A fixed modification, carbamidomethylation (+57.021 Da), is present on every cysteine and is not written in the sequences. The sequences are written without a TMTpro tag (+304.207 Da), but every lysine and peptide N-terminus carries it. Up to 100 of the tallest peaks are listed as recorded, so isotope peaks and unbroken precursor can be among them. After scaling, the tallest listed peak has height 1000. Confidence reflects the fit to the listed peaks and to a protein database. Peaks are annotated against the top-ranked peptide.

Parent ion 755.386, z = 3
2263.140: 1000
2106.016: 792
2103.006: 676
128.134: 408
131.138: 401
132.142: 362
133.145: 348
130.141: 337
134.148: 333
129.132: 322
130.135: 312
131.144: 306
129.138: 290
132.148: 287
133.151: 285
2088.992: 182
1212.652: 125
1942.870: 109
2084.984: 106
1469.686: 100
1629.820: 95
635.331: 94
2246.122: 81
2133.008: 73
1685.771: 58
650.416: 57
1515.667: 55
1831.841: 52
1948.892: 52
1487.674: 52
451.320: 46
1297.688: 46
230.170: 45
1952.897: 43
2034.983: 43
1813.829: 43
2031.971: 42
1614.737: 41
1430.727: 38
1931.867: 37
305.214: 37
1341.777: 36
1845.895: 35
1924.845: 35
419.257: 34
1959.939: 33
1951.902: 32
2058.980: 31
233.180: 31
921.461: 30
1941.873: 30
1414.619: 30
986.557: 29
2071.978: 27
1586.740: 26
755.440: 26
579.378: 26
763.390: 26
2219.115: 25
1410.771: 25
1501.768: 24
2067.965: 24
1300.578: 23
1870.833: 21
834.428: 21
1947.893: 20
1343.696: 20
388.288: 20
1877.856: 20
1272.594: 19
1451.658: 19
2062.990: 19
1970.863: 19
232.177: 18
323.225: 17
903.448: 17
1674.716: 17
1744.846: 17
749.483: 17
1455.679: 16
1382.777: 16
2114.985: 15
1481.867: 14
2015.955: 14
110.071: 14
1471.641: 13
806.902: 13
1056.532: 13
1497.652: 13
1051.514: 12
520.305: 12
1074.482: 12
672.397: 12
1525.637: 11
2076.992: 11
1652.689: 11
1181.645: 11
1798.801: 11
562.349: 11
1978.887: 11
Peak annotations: 451.32 is y1 +K | 579.38 is y2 +Q | 650.42 is y3 +A | 749.48 is y4 +V | 1212.65 is y8 | 1343.70 is y9 +M | 1430.73 is y10 +S | 1501.77 is y11 +A | 1629.82 is y12 +Q | 1744.85 is y13 +D | 1845.90 is y14 +T | 419.26 is b1 +N | 520.31 is b2 +T | 635.33 is b3 +D | 763.39 is b4 +Q | 834.43 is b5 +A | 921.46 is b6 +S | 1300.58 is b9 +MPE[Cation:Na] | 1414.62 is b10 +N | 1515.67 is b11 +T | 1614.74 is b12 +V | 1685.77 is b13 +A | 1813.83 is b14 +Q | 562.35 is y2-NH3 | 806.90 is y12-NH3²⁺ | 903.45 is b6-H2O | 1497.65 is b11-H2O | 1487.67 is a11 | 1586.74 is a12 | 305.21 is intact tag | 128.13 is reporter ion | 129.13 is reporter ion | 129.14 is reporter ion | 130.14 is reporter ion | 130.14 is reporter ion | 131.14 is reporter ion | 131.14 is reporter ion | 132.14 is reporter ion | 132.15 is reporter ion | 133.15 is reporter ion | 133.15 is reporter ion | 134.15 is reporter ion
ID: NTDQASMPENTVAQK plus a sodium ion in place of a proton (+21.982 Da), site not determined - probable

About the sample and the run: The sample was prepared from Rattus norvegicus. Sample conditions: material: hippocampus; time: aged (70 weeks old at start); tmt mix: ethanol gavage and water gavage rats; fraction: 18. The digesting enzyme was trypsin. The experiment used Q Exactive HF as its mass spectrometer.